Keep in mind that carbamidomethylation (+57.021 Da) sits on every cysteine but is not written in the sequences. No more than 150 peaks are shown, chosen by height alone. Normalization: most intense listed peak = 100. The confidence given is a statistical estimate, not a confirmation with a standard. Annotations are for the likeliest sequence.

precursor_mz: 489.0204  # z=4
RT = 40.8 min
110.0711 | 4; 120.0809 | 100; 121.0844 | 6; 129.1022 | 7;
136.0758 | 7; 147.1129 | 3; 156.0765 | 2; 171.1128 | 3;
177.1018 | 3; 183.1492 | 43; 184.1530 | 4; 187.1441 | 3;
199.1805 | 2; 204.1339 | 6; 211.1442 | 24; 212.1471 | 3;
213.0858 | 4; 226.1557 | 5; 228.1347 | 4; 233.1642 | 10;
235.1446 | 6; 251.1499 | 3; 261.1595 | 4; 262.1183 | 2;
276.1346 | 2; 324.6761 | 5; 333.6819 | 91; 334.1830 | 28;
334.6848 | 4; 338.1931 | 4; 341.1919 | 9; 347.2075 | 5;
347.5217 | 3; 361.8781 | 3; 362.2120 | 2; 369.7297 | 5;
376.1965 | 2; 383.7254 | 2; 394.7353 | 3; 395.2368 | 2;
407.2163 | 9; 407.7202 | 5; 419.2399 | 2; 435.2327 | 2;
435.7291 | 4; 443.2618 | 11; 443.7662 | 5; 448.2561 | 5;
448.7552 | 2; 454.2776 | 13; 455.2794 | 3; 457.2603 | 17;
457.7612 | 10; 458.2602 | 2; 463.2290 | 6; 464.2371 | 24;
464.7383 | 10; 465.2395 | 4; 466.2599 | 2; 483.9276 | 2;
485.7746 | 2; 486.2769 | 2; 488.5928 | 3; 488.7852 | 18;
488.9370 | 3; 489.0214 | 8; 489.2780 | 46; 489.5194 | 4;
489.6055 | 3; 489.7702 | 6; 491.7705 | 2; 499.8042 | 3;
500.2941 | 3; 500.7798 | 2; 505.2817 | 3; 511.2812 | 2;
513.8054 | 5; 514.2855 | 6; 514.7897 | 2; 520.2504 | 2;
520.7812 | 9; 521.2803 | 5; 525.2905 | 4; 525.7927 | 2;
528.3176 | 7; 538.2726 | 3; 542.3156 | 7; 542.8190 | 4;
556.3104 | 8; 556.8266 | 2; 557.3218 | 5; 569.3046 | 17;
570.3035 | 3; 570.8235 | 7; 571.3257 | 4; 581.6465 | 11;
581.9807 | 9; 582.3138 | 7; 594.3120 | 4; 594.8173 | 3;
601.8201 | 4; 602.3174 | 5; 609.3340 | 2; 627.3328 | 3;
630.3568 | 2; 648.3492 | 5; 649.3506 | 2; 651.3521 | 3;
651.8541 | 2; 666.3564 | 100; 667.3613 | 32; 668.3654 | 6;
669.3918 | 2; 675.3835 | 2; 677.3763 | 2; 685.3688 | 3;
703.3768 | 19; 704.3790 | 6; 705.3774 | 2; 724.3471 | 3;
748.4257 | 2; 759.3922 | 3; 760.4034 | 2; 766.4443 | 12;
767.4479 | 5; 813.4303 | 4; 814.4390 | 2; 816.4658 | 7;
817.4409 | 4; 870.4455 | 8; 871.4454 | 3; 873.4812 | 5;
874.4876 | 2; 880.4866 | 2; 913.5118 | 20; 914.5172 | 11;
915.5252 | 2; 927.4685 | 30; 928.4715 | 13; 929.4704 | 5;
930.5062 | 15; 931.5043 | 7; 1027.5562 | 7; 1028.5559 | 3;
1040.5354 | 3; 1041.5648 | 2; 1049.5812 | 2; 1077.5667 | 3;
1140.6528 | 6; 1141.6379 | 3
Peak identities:
mz,ion
120.0809,imm(F)
666.3564,y_6
333.6819,y_6 2+
183.1492,a_2
667.3613,y_6 isotope
927.4685,y_9
334.1830,y_6 2+ isotope
464.2371,y_9 2+
211.1442,b_2
913.5118,b_9
457.2603,b_9 2+
569.3046,y_5
928.4715,y_9 isotope
454.2776,y_4
766.4443,b_8
581.6465,y_17 3+
914.5172,b_9 isotope
233.1642,internal FI-CO
457.7612,b_9 2+ isotope
464.7383,y_9 2+ isotope
407.2163,y_7 2+
520.7812,y_10 2+
341.1919,y_3
581.9807,y_17 3+ isotope
556.3104,internal PKSGSV
870.4455,y_8
489.0214,precursor 4+
570.8235,b_12 2+
129.1022,y_1-H2O
582.3138,y_17 3+ 2nd isotope
542.3156,b_11 2+
204.1339,y_2
463.2290,internal PDLH
121.0844,imm(F) isotope
668.3654,y_6 2nd isotope
1140.6528,b_12
648.3492,y_6-H2O
767.4479,b_8 isotope
521.2803,y_10 2+ isotope
226.1557,internal PK
324.6761,y_6-H2O 2+
448.2561,b_9-H2O 2+
513.8054,b_10 2+
407.7202,y_7 2+ isotope
929.4704,y_9 2nd isotope
571.3257,b_12 2+ isotope
184.1530,a_2 isotope
813.4303,y_7
334.6848,y_6 2+ 2nd isotope
594.3120,y_11 2+
542.8190,b_11 2+ isotope
213.0858,internal PD
261.1595,internal FI
110.0711,imm(H)
228.1347,internal IGG
435.7291,y_8 2+
465.2395,y_9 2+ 2nd isotope
570.3035,y_5 isotope
594.8173,y_11 2+ isotope
212.1471,b_2 isotope
455.2794,y_4 isotope
759.3922,y_15 2+
871.4454,y_8 isotope
171.1128,internal IG
251.1499,internal LH
147.1129,y_1
347.5217,y_10 3+
262.1183,internal GGF
814.4390,y_7 isotope
649.3506,y_6-H2O isotope
520.2504,internal PDLHG
383.7254,b_8 2+
448.7552,b_9-H2O 2+ isotope
915.5252,b_9 2nd isotope
458.2602,b_9 2+ 2nd isotope
Peptide call: PLPKSGSVFIGGFPDLHGK [99%]
PTMs: none; Share of listed intensity explained: 72%; Cleavages seen: 13 of 18; Precursor neutral mass: 1952.052 Da; Residues whose order the peaks leave open: P1-L2, P3-K4, S5-V8

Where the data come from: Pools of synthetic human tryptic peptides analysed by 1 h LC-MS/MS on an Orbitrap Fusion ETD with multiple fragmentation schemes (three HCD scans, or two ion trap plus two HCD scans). Fragmentation used: HCD. Material: synthetic peptides.